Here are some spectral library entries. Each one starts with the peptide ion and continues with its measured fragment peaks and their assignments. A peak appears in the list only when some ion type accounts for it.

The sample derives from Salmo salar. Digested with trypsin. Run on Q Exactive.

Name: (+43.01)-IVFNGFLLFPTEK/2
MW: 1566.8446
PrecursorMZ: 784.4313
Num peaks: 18
157.097 65 b1
256.165 45 b2
262.118 9 internal FN
276.155 11 y2
318.180 10 internal GFL
319.138 19 internal FNG
328.150 11 internal PTE
456.244 21 y4-18
474.255 100 y4
574.298 21 b5
603.306 5 y5-18
621.324 43 y5
721.363 4 b6
734.407 15 y6
847.492 9 y7
994.557 4 y8
1051.588 9 y9
1165.634 11 y10
Probability: 0.90

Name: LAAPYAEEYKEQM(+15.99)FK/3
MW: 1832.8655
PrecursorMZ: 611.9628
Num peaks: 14
157.134 52 a2
185.128 100 b2
294.181 9 y2
441.220 7 y3
659.802 27 y10^2+
732.316 20 y11-18^2+
741.338 13 y11^2+
989.466 22 y7
1054.518 11 y8-64
1118.516 9 y8
1183.569 11 y9-64
1247.570 12 y9
1254.596 11 y10-64
1255.590 12 y10-64 isotope
Probability: 0.99

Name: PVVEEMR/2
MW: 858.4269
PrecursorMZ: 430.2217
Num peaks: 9
158.092 13 y1-17
169.133 76 a2
175.119 27 y1
197.129 28 b2
306.158 43 y2
435.200 24 y3
564.244 31 y4
663.312 100 y5
762.377 47 y6
Probability: 0.99

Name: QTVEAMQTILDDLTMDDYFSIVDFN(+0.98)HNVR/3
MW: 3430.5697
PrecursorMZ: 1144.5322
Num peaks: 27
175.119 11 y1
201.124 6 internal TV
212.103 16 b2-18
229.118 15 internal VE
300.155 7 internal VEA
311.171 12 b3-18
329.182 4 b3
344.145 13 internal LDD
388.227 6 y3
440.214 5 b4-18
441.198 17 b4-17
463.148 4 internal TMDD
511.254 6 b5-18
512.238 14 b5-17
525.289 100 y4
640.318 25 y5
787.387 39 y6
871.387 4 y14^2+
902.410 30 y7
984.477 7 b9-18
1001.484 33 y8
1114.568 6 y9
1201.600 23 y10
1348.663 14 y11
1511.714 5 y12
1626.765 5 y13
1741.795 7 y14
Probability: 0.98